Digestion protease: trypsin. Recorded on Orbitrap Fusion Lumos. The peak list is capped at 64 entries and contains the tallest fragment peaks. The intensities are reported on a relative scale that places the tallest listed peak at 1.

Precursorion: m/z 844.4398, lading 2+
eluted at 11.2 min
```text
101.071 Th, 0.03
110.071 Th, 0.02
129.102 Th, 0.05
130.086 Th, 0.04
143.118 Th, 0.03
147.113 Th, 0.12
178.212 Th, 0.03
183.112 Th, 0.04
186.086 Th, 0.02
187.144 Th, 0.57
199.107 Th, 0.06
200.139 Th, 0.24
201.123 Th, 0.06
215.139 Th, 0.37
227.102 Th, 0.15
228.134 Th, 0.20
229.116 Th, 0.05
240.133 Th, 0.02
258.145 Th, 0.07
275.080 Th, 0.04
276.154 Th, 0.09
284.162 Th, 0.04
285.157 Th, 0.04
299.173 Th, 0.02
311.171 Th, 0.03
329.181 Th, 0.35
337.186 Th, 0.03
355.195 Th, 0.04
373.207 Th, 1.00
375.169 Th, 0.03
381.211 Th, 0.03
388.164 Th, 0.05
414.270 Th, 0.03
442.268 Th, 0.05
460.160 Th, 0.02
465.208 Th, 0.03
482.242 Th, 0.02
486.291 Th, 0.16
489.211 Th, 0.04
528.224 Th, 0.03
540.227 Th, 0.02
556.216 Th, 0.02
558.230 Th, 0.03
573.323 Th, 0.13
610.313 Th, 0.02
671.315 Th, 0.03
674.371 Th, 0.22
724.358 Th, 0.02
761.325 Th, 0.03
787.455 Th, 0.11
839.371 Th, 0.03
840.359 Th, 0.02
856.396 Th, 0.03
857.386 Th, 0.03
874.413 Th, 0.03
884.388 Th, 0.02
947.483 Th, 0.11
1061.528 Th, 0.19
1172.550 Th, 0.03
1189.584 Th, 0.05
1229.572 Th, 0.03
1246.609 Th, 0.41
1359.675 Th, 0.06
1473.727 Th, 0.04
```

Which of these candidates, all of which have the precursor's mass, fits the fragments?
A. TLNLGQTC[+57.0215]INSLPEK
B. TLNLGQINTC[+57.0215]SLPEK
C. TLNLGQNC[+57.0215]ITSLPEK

C. Matched b and y fragment ions: 13 for A, 13 for B and 15 for C.

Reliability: firm
Annotated peaks: 101.071 = imm. Q; 129.102 = y1-H2O; 130.086 = y1-NH3; 147.113 = y1; 183.112 = int(SL-H2O); 186.086 = int(GQ); 187.144 = a2; 199.107 = int(PE-CO); 200.139 = int(LN-CO); 201.123 = int(SL); 215.139 = b2; 227.102 = int(PE); 228.134 = int(LN); 258.145 = y2-H2O; 275.080 = int(NC[+57.0215]); 276.154 = y2; 285.157 = int(NLG); 299.173 = int(LGQ); 311.171 = b3-H2O; 329.181 = b3; 355.195 = y3-H2O; 373.207 = y3; 375.169 = int(C[+57.0215]IT); 388.164 = int(NC[+57.0215]I); 414.270 = a4; 442.268 = b4; 460.160 = int(GQNC[+57.0215]); 486.291 = y4; 489.211 = int(NC[+57.0215]IT); 573.323 = y5; 610.313 = b6-NH3; 674.371 = y6; 724.358 = b7-NH3; 787.455 = y7; 884.388 = b8-NH3; 947.483 = y8; 1061.528 = y9; 1172.550 = y10-NH3; 1189.584 = y10; 1229.572 = y11-NH3; 1246.609 = y11; 1473.727 = y13